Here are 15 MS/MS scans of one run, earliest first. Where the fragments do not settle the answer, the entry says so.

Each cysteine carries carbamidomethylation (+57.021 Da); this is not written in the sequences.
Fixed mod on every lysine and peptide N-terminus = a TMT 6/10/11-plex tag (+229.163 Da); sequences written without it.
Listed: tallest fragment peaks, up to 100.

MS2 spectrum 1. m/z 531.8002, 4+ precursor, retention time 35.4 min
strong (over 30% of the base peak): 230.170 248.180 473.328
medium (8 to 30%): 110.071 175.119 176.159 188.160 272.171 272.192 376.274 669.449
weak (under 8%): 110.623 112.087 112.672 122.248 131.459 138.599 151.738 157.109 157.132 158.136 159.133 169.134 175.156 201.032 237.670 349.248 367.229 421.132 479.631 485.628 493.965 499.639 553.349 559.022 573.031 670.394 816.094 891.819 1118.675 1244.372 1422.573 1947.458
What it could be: no peptide assigned
Measured neutral mass: 2123.172 Da

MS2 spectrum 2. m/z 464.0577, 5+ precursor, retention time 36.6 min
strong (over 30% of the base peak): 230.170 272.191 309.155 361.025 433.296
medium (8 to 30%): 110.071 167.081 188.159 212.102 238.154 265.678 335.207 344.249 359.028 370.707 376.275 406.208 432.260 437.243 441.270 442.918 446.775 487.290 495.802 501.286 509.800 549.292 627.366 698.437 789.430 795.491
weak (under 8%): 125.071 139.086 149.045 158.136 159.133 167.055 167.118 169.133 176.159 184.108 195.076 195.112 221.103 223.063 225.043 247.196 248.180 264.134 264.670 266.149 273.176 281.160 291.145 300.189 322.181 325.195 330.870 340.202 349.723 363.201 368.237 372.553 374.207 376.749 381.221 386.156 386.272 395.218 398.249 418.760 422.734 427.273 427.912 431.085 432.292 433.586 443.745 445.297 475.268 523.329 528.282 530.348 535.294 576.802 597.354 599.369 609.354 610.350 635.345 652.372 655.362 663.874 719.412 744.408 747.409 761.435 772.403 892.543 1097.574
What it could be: not identified
Measured neutral mass: 2315.252 Da

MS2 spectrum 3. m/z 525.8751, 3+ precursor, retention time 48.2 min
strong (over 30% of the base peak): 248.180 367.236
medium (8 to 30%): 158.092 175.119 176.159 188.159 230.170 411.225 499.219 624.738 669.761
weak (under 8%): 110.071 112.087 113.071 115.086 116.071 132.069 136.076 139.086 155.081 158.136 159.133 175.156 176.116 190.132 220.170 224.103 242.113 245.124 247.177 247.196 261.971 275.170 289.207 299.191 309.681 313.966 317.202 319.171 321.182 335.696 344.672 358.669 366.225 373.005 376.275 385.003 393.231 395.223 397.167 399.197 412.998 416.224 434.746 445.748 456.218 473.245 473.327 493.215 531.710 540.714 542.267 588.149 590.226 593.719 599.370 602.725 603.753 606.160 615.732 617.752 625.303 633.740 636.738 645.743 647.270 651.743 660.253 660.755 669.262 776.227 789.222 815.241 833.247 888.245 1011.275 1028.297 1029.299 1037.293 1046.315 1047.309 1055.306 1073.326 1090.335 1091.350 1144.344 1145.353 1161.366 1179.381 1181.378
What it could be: unknown
Measured neutral mass: 1574.603 Da

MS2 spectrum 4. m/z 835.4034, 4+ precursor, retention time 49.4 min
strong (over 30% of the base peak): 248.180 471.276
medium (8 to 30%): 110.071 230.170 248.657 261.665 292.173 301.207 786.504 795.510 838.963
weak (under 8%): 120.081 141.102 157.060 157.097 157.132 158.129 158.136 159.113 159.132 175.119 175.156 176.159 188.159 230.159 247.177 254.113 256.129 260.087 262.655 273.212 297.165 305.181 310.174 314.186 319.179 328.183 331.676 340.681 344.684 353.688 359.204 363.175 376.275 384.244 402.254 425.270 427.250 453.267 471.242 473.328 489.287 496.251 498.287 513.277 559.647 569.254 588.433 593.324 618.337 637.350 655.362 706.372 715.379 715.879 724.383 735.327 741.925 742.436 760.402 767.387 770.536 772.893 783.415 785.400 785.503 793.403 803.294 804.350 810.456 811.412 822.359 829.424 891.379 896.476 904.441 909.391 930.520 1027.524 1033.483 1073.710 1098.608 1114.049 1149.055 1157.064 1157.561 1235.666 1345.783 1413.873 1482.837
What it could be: no confident match
Measured neutral mass: 3337.584 Da

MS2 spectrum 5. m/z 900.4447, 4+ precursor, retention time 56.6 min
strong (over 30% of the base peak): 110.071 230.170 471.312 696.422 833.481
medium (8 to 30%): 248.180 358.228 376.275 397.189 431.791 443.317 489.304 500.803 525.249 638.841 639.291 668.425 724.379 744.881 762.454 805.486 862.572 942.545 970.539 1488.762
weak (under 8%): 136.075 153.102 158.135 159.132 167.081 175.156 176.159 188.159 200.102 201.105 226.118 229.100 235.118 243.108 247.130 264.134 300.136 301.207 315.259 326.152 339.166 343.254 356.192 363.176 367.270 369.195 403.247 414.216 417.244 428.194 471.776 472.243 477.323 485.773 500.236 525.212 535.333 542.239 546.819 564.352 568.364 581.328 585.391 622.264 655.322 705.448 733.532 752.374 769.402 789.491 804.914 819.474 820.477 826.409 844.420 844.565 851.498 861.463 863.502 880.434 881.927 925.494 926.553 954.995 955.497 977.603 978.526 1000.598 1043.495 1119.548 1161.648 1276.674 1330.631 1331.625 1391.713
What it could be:
  AGIPQHHPPMAQNLQYPDDS[+79.9663]DDEKK | 0.99
Cleavages seen: 15 of 24 | Protein match: Nectin-1 (NECTIN1, Q15223) | Organism: Homo sapiens | Measured neutral mass: 3597.750 Da | Stretches of unproven order: P8-N13, Y16-S20
Ion assignments: {"110.071": "Imm-H", "136.075": "Imm-Y", "200.102": "internal AQ", "201.105": "internal PM-CO", "226.118": "internal PQ", "229.100": "internal PM", "230.170": "tag ion", "235.118": "internal HP", "243.108": "internal QN", "300.136": "internal PMA", "301.207": "b1", "326.152": "internal PPM", "356.192": "internal QNL", "358.228": "b2", "363.176": "internal PQH", "367.270": "y2++", "376.275": "y1", "397.189": "internal PPMA", "417.244": "b6++", "428.194": "internal PMAQ", "431.791": "y3++", "443.317": "a3", "471.312": "b3", "485.773": "b7++", "489.304": "y4++", "500.236": "internal PQHH", "525.249": "internal PPMAQ", "542.239": "internal PMAQN", "546.819": "y5++", "568.364": "b4", "581.328": "y6-H3PO4++", "638.841": "y7-H3PO4++", "639.291": "internal PPMAQN", "655.322": "internal PMAQNL", "668.425": "a5", "696.422": "b5", "733.532": "y2", "744.881": "y9-H3PO4++", "804.914": "b13++", "805.486": "a6", "826.409": "y10-H3PO4++", "833.481": "b6", "844.565": "y3-H2O", "861.463": "b14++", "862.572": "y3", "925.494": "b15++", "942.545": "a7", "970.539": "b7", "977.603": "y4", "1043.495": "y22+++", "1161.648": "y6-H3PO4", "1276.674": "y7-H3PO4", "1391.713": "y8-H3PO4", "1488.762": "y9-H3PO4"}

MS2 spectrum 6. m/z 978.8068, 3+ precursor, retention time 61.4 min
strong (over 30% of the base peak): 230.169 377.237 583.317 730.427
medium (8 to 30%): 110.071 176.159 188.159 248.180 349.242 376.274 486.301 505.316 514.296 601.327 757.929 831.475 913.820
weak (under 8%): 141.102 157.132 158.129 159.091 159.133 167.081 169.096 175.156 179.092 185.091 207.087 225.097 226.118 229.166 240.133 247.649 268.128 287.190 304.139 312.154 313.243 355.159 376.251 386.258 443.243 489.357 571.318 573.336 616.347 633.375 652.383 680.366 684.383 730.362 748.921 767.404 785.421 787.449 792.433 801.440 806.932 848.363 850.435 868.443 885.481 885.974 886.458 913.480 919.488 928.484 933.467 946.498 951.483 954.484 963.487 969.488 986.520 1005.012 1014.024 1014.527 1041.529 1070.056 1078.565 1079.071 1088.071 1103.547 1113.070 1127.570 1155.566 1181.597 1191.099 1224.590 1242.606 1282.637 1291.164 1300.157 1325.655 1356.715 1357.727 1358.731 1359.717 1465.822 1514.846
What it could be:
  FHSPSTT[+79.9663]WS[+79.9663]PNKDTPQEK | 0.65
  FHS[+79.9663]PSTTWS[+79.9663]PNKDTPQEK | 0.20
  FHSPS[+79.9663]TTWS[+79.9663]PNKDTPQEK | 0.10
Protein match: Protein SCAF11 (SCAF11, Q99590) | Organism: Homo sapiens | Measured neutral mass: 2933.399 Da
Ion assignments for the first candidate: {"110.071": "Imm-H", "159.091": "Imm-W", "167.081": "internal SP-H2O", "185.091": "internal SP", "207.087": "internal HS-H2O", "225.097": "internal HS", "226.118": "internal PQ", "230.169": "tag ion", "349.242": "a1", "355.159": "internal PQE", "376.274": "y1", "377.237": "b1", "486.301": "a2", "505.316": "y2", "514.296": "b2", "573.336": "a3", "583.317": "b3-H2O", "601.327": "b3", "616.347": "y3-NH3", "633.375": "y3", "652.383": "y7++", "680.366": "b4-H2O", "684.383": "internal PNKD", "730.427": "y4", "748.921": "y9-H2O++", "757.929": "y9++", "767.404": "b5-H2O", "792.433": "y10-H3PO4++", "831.475": "y5", "868.443": "b6-H2O", "885.481": "y11-H3PO4++", "886.458": "b6", "928.484": "y6-H2O", "946.498": "y6", "969.488": "b7-H3PO4", "1155.566": "b8-H3PO4", "1514.846": "y9"}

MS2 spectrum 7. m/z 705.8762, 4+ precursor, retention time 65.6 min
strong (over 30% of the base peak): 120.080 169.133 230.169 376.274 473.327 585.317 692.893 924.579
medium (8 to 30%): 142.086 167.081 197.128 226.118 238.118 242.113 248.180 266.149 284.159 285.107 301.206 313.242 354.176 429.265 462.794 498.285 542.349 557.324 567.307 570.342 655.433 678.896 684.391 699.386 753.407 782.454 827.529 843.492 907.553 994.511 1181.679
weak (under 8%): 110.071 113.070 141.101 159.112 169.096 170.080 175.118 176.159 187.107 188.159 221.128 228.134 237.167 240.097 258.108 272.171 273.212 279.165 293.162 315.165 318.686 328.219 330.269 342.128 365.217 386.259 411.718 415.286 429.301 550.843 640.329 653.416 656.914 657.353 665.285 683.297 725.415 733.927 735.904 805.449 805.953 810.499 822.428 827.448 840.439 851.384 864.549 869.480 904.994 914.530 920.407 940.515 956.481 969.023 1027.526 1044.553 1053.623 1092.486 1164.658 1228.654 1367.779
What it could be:
  AQS[+79.9663]SPASATFPVSVQEPPTKPR | 0.75
  AQSS[+79.9663]PASATFPVSVQEPPTKPR | 0.25
Protein match: Histone deacetylase 4 (HDAC4, P56524) | Organism: Homo sapiens | Measured neutral mass: 2819.476 Da
Ion assignments for the first candidate: {"120.080": "Imm-F", "175.118": "y1", "230.169": "tag ion", "266.149": "internal PVS-H2O", "272.171": "y2", "273.212": "a1", "284.159": "internal PVS", "301.206": "b1", "315.165": "internal SVQ", "429.265": "b2", "462.794": "y6++", "498.285": "b3-H3PO4", "585.317": "b4-H3PO4", "640.329": "internal PVSVQE", "653.416": "internal PPTK", "665.285": "b4-H2O", "683.297": "b4", "684.391": "y10++", "725.415": "y11-NH3++", "733.927": "y11++", "753.407": "b6-H3PO4", "782.454": "y12++", "810.499": "y5-NH3", "827.529": "y5", "840.439": "b7-H3PO4", "851.384": "b6", "907.553": "y6-NH3", "920.407": "b7-H2O", "924.579": "y6", "1053.623": "y7", "1092.486": "b9-H2O", "1164.658": "y8-NH3", "1181.679": "y8", "1367.779": "y10"}

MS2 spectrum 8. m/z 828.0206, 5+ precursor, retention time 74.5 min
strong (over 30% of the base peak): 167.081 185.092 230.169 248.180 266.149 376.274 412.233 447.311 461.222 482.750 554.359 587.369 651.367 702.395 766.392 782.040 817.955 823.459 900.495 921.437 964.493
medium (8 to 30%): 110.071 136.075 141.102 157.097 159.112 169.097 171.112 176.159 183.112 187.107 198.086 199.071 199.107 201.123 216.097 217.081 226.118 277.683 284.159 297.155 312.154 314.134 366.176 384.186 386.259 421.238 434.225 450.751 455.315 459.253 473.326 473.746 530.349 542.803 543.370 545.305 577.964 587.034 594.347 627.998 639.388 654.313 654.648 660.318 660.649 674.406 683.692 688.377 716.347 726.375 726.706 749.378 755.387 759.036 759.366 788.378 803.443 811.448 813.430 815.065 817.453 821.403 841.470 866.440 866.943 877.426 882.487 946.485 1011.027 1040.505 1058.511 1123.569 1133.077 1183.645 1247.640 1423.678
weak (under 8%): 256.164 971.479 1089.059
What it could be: no confident match
Measured neutral mass: 4135.067 Da

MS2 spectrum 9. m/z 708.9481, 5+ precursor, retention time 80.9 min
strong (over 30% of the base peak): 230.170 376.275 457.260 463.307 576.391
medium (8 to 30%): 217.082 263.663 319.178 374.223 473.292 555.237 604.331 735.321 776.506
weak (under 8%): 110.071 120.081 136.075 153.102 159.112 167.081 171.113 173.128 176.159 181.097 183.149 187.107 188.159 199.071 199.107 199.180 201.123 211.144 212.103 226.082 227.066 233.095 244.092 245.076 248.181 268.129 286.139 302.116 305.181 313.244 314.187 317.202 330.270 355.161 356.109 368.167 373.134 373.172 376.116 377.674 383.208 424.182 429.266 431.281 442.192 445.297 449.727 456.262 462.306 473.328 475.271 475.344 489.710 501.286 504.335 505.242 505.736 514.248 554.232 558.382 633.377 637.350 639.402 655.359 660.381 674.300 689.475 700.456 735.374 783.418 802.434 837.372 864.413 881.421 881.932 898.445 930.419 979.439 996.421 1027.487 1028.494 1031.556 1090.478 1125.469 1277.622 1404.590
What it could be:
  SGT[+79.9663]PTQDEMMDKPTSSSVDTMSLLSK | 0.98
Cleavages seen: 12 of 25 | Protein match: Regulation of nuclear pre-mRNA domain-containing protein 2 (RPRD2, Q5VT52) | Organism: Homo sapiens | Measured neutral mass: 3539.704 Da | Stretches of unproven order: P4-D7, M9-K12, P13-S16, S17-M21
Ion assignments: {"159.112": "internal SV-CO", "171.113": "internal PT-CO", "173.128": "internal SL-CO", "181.097": "internal PT-H2O", "187.107": "internal SV", "199.071": "internal DT-H2O", "199.107": "internal PT", "201.123": "internal SL", "217.082": "internal DT", "227.066": "internal DE-H2O", "230.170": "tag ion", "233.095": "internal TM", "244.092": "internal QD", "245.076": "internal DE", "268.129": "internal PTS-H2O", "286.139": "internal PTS", "317.202": "b1", "373.134": "internal QDE", "373.172": "internal PTSS", "374.223": "b2", "376.116": "internal DEM", "376.275": "y1", "442.192": "internal PTQD", "445.297": "y2-H2O", "457.260": "b3-H3PO4", "463.307": "y2", "473.292": "internal DK", "555.237": "b3", "558.382": "y3-H2O", "576.391": "y3", "604.331": "internal MDK", "655.359": "y10++", "689.475": "y4", "735.321": "b5-H2O", "735.374": "internal MMDK", "776.506": "y5", "783.418": "b6-H3PO4", "898.445": "b7-H3PO4", "930.419": "b12++", "996.421": "b7", "1027.487": "b8-H3PO4", "1028.494": "b8-H3PO4 13C", "1125.469": "b8", "1404.590": "b11-H3PO4"}

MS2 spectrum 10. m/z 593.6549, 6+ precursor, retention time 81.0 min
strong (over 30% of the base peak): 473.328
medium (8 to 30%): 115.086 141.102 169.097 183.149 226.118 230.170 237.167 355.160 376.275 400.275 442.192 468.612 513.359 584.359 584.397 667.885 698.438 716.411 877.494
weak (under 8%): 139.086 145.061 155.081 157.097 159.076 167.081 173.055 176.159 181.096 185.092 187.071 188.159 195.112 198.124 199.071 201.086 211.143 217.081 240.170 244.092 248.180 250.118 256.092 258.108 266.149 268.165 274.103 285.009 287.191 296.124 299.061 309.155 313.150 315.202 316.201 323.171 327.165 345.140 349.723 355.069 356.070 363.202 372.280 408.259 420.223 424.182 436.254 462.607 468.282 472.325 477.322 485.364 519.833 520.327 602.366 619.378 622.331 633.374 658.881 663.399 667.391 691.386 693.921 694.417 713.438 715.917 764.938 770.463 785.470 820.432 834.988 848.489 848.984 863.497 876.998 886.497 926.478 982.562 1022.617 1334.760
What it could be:
  GLLEARS[+79.9663]S[+79.9663]RPAWATWRDPVSTKPK | 0.10
  GLLEARS[+79.9663]SRPAWATWRDPVS[+79.9663]TKPK | 0.05
  GLLEARSS[+79.9663]RPAWATWRDPVS[+79.9663]TKPK | 0.05
  GLLEARS[+79.9663]SRPAWAT[+79.9663]WRDPVSTKPK | 0.05
Measured neutral mass: 3555.886 Da
Ion assignments for the first candidate: {"230.170": "tag ion", "237.167": "y2++", "287.191": "b1", "372.280": "a2", "376.275": "y1", "400.275": "b2", "473.328": "y2", "485.364": "a3", "513.359": "b3", "713.438": "b5"}

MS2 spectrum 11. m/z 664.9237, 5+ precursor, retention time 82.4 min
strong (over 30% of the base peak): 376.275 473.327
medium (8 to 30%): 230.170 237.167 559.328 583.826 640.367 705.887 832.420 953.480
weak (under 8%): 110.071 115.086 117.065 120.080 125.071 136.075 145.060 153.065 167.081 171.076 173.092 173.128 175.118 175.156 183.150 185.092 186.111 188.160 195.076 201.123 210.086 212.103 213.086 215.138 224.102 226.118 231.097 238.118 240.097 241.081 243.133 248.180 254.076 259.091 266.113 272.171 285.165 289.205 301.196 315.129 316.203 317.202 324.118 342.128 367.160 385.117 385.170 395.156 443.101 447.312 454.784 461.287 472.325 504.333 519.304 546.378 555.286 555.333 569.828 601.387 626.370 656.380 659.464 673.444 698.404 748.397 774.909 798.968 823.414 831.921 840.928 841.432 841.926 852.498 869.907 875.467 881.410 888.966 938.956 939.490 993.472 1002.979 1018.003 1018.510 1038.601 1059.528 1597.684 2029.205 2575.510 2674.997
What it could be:
  SFSKEELMS[+79.9663]S[+79.9663]DLEETAGSTSIPK | 0.35
  SFSKEELMS[+79.9663]SDLEETAGS[+79.9663]TSIPK | 0.10
  SFSKEELMSS[+79.9663]DLEETAGS[+79.9663]TSIPK | 0.10
  SFSKEELMS[+79.9663]SDLEET[+79.9663]AGSTSIPK | 0.10
Measured neutral mass: 3319.582 Da
Ion assignments for the first candidate: {"117.065": "internal GS-CO", "120.080": "Imm-F", "145.060": "internal GS", "173.092": "internal TA", "173.128": "internal SI-CO", "201.123": "internal SI", "213.086": "internal ET-H2O", "215.138": "internal EL-CO", "230.170": "tag ion", "231.097": "internal ET", "237.167": "y2++", "241.081": "internal EE-H2O", "243.133": "internal EL", "259.091": "internal EE", "289.205": "a1", "317.202": "b1", "376.275": "y1", "454.784": "b4++", "473.327": "y2", "519.304": "b5++", "583.826": "b6++", "640.367": "b7++", "673.444": "y4", "705.887": "b8++", "881.410": "b11-H3PO4++"}

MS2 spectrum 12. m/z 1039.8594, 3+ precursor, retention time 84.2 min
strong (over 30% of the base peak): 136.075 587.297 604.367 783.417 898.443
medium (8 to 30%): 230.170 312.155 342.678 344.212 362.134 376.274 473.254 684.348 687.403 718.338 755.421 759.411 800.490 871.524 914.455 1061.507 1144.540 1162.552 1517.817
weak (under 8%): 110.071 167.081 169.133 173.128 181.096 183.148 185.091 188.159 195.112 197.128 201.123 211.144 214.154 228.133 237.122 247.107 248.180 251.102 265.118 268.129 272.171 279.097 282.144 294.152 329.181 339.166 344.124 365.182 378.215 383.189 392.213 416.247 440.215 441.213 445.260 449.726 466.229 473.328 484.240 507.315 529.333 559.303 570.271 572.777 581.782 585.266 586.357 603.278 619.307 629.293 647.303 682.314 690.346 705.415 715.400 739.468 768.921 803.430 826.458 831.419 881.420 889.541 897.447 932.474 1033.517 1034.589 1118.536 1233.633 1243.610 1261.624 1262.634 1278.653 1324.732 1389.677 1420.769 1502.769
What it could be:
  NENPVDYTVQIPPSTTYAIT[+79.9663]PMK | 0.99
Cleavages seen: 14 of 22 | Protein match: Interleukin enhancer-binding factor 3 (ILF3, Q12906) | Organism: Homo sapiens | Measured neutral mass: 3116.556 Da | Stretches of unproven order: P12-T20
Ion assignments: {"136.075": "Imm-Y", "167.081": "internal PS-H2O", "169.133": "internal PV-CO", "173.128": "internal TV-CO", "183.148": "internal IP-CO", "185.091": "internal PS", "195.112": "internal PP", "197.128": "internal PV", "201.123": "internal TV", "211.144": "internal IP", "228.133": "internal VQ", "230.170": "tag ion", "237.122": "internal YT-CO", "247.107": "internal YT-H2O", "251.102": "internal DY-CO", "265.118": "internal YT", "279.097": "internal DY", "282.144": "internal PPS", "312.155": "internal PVD", "329.181": "internal TVQ", "344.212": "b1", "376.274": "y1", "383.189": "internal PPST", "440.215": "internal ENPV", "445.260": "a2", "473.254": "b2", "484.240": "internal PPSTT", "507.315": "y2", "559.303": "a3", "570.271": "b3-NH3", "586.357": "y3-H2O", "587.297": "b3", "604.367": "y3", "647.303": "internal PPSTTY", "684.348": "b4", "687.403": "y4-H3PO4", "755.421": "a5", "759.411": "y12-H3PO4++", "783.417": "b5", "800.490": "y5-H3PO4", "871.524": "y6-H3PO4", "881.420": "b6-NH3", "898.443": "b6", "1033.517": "a7", "1034.589": "y7-H3PO4", "1061.507": "b7", "1144.540": "b8-H2O", "1162.552": "b8", "1233.633": "a9", "1243.610": "b9-H2O", "1261.624": "b9", "1262.634": "b9 13C", "1389.677": "b10", "1420.769": "y11-H3PO4", "1502.769": "b11", "1517.817": "y12-H3PO4"}

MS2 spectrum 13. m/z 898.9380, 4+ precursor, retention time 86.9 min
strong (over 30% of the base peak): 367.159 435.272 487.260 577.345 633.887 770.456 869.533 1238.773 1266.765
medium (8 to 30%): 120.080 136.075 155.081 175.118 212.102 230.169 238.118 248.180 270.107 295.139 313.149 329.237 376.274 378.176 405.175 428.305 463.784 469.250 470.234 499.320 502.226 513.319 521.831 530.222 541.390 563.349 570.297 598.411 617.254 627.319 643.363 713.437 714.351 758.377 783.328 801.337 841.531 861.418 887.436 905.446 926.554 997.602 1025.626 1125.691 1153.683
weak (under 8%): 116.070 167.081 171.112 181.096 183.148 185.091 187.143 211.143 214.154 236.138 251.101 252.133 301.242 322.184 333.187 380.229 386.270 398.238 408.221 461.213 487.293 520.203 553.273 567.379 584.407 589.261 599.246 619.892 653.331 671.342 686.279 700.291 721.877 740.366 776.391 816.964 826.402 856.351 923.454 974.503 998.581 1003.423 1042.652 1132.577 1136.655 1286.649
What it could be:
  RVVLGDGVQLPPGDYSTT[+79.9663]PGGTLFSTT[+79.9663]PGGTR | 0.35
  RVVLGDGVQLPPGDY[+79.9663]STTPGGTLFSTT[+79.9663]PGGTR | 0.15
  RVVLGDGVQLPPGDYS[+79.9663]TTPGGTLFSTT[+79.9663]PGGTR | 0.15
  RVVLGDGVQLPPGDYST[+79.9663]TPGGTLFSTT[+79.9663]PGGTR | 0.10
Measured neutral mass: 3591.723 Da
Ion assignments for the first candidate: {"120.080": "Imm-F", "136.075": "Imm-Y", "155.081": "internal PG", "171.112": "internal LG", "175.118": "y1", "183.148": "internal LP-CO", "211.143": "internal LP", "212.102": "internal PGG", "230.169": "tag ion", "251.101": "internal YS", "252.133": "internal PPG", "270.107": "internal PGD", "313.149": "internal PGGT", "333.187": "y3", "367.159": "internal PPGD", "386.270": "b1", "398.238": "internal GVQL", "435.272": "b6++", "463.784": "b7++", "469.250": "y5-H2O", "470.234": "y5-NH3", "487.260": "y5", "513.319": "b8++", "520.203": "internal PGDYS", "530.222": "internal PPGDY", "567.379": "b3-NH3", "570.297": "y6-H3PO4", "577.345": "b9++", "584.407": "b3", "617.254": "internal PPGDYS", "633.887": "b10++", "671.342": "y7-H3PO4", "758.377": "y8-H3PO4", "816.964": "b14++", "856.351": "y8", "869.533": "b6", "905.446": "y9-H3PO4", "926.554": "b7", "1003.423": "y9", "1025.626": "b8", "1125.691": "a9", "1136.655": "b9-NH3", "1153.683": "b9", "1238.773": "a10", "1266.765": "b10", "1286.649": "b23-H2O++"}

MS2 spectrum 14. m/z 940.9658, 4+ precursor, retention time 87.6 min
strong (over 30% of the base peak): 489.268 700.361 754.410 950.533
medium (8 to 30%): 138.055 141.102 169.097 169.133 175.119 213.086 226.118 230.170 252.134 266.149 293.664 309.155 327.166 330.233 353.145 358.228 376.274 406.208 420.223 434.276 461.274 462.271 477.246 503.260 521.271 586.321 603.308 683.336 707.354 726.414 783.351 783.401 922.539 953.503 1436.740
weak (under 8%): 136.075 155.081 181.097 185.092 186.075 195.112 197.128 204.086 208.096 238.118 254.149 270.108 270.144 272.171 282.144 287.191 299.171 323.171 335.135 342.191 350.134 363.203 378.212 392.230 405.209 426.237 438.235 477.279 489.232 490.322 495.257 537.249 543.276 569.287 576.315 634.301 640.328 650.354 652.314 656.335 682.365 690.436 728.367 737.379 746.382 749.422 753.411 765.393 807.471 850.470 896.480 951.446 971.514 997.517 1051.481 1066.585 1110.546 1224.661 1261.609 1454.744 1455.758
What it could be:
  GAMPPAPVPAGTPAPPGPATMMPDGTLGLT[+79.9663]PPTTER | 0.90
Cleavages seen: 11 of 35 | Protein match: Non-POU domain-containing octamer-binding protein (NONO, Q15233) | Organism: Homo sapiens | Measured neutral mass: 3759.834 Da | Stretches of unproven order: P5-A6, P7-V8, P9-L27, G28-T30, P32-T33, T34-E35
Ion assignments: {"141.102": "internal PA-CO", "155.081": "internal PG", "169.097": "internal PA", "169.133": "internal PV-CO", "175.119": "y1", "185.092": "internal PD-CO", "195.112": "internal PP", "197.128": "internal PV", "213.086": "internal PD", "226.118": "internal PAG", "230.170": "tag ion", "252.134": "internal PPG", "266.149": "internal PPA", "270.108": "internal PDG", "270.144": "internal TPA", "287.191": "b1", "323.171": "internal APPG", "327.166": "internal PAGT", "330.233": "a2", "358.228": "b2", "363.203": "internal PPAP", "405.209": "y3", "420.223": "internal PAPPG", "461.274": "a3", "462.271": "internal PPAPV", "489.232": "y4-NH3", "489.268": "b3", "495.257": "internal PAGTPA", "521.271": "internal PPGPAT", "586.321": "b4", "603.308": "y5", "683.336": "y6-NH3", "700.361": "y6", "726.414": "a6", "754.410": "b6", "783.401": "y7-H3PO4", "896.480": "y8-H3PO4", "922.539": "a8", "950.533": "b8", "953.503": "y9-H3PO4", "1051.481": "y9", "1066.585": "y10-H3PO4", "1224.661": "y12-H3PO4", "1436.740": "y14-H3PO4"}

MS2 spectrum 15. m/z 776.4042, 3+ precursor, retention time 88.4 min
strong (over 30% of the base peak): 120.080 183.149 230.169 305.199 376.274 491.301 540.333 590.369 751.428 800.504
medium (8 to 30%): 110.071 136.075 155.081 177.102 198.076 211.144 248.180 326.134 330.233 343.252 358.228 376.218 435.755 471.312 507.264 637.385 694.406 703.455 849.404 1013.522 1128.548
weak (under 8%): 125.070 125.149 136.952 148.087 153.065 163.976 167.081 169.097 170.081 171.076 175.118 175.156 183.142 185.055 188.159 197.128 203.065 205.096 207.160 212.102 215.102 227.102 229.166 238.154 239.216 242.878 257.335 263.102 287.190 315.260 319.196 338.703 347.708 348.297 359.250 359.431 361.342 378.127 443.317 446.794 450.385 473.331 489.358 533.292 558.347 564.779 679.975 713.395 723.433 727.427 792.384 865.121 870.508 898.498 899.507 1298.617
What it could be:
  GALS[+79.9663]PGGFDDSTLPLVDK | 0.99
Cleavages seen: 10 of 17 | Protein match: Splicing regulator ARVCF (ARVCF, O00192) | Organism: Homo sapiens | Measured neutral mass: 2326.191 Da | Stretches of unproven order: S4-G6, F8-L13
Ion assignments: {"120.080": "Imm-F", "155.081": "internal PG", "177.102": "internal GF-CO", "183.149": "internal LP-CO", "185.055": "internal DS-H2O", "203.065": "internal DS", "205.096": "internal GF", "211.144": "internal LP", "212.102": "internal PGG", "215.102": "internal VD", "230.169": "tag ion", "263.102": "internal FD", "287.190": "b1", "330.233": "a2", "358.228": "b2", "359.250": "y1-NH3", "376.274": "y1", "378.127": "internal FDD", "443.317": "a3", "471.312": "b3", "491.301": "y2", "540.333": "b4-H3PO4", "590.369": "y3", "637.385": "b5-H3PO4", "694.406": "b6-H3PO4", "703.455": "y4", "751.428": "b7-H3PO4", "792.384": "b6", "800.504": "y5", "849.404": "b7", "898.498": "b8-H3PO4", "1013.522": "b9-H3PO4", "1128.548": "b10-H3PO4"}

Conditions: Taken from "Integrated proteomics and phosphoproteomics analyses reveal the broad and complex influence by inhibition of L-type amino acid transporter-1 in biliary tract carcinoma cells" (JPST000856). In terms of species, the sample is from Homo sapiens. Sample details: strain: KKU-213; material: biliary tract cancer cells; extract: IMAC phosphopeptide enrichment. Proteins were digested with trypsin. Instrument for these spectra: Q Exactive.